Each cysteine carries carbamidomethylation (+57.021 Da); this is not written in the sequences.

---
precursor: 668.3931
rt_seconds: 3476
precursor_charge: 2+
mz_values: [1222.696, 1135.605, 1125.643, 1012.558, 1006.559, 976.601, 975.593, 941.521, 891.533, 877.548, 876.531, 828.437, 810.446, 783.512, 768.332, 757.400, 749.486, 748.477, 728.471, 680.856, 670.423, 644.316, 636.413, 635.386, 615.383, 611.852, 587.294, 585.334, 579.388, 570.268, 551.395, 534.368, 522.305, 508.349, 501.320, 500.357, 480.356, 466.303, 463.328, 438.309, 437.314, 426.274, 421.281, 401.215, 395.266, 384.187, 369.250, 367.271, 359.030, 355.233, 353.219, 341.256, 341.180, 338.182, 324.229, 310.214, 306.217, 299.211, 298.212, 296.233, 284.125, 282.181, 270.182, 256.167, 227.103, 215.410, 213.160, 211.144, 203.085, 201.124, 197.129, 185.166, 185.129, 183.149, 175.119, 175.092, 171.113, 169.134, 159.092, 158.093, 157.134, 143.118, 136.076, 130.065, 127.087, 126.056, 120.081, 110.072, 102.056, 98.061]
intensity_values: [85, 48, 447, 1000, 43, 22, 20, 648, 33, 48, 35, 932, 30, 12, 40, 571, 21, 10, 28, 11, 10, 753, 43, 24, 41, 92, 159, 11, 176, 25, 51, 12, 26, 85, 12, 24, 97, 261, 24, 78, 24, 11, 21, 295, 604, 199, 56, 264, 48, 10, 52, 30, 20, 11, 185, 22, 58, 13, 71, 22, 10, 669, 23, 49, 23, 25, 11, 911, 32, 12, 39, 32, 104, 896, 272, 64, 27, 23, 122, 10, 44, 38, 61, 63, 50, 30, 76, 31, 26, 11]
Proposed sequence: LPIALALGWPER
ID confidence: 99%
Not ruled out: none
Formula: C64H102N16O15 | Theoretical neutral mass: 1334.7711 Da | Precursor mass error: +0.4 ppm | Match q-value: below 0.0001 | Protein match: 1-deoxy-D-xylulose 5-phosphate reductoisomerase (dxr, Q0RDR0) | Protein positions: 239-250 | Organism: Frankia alni | Order not shown by the fragments: P10-E11
Peak annotations:
ion	m/z
y9	1012.56
y7	828.44
b2	211.14
a2	183.15
y5	644.32
int(PIA)	282.18
y8	941.52
b4	395.27
y6	757.40
y10	1125.64
y3	401.22
y1	175.12
a4	367.27
int(PIALA)	466.30
y3-NH3	384.19
b3	324.23
b6	579.39
y4	587.29
imm(W)	159.09
int(IA)	185.13
a5	480.36
y11²⁺	611.85
b5	508.35
y11	1222.70
int(IAL)	298.21
b3-H2O	306.22
int(IALA)	369.25
a6	551.40
int(ALA)	256.17
int(IA-CO)	157.13
int(LG-CO)	143.12
int(LG)	171.11
imm(E)	102.06
y4-NH3	570.27
int(PE)	227.10
a3	296.23
b8	749.49
y1-NH3	158.09
int(LALG)	355.23
Another precursor seems to contribute: AMEDYIDILVR/2 at m/z 669.34, with b2 203.09, y4 500.36, y5 615.38, y6 728.47, y7 891.53, y8 1006.56, y9 1135.61

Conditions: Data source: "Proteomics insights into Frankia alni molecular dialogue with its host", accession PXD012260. This one is from Frankia alni ACN14a. The sample: strain: ACN14a. The peptides result from digestion with trypsin. Instrument: Q Exactive.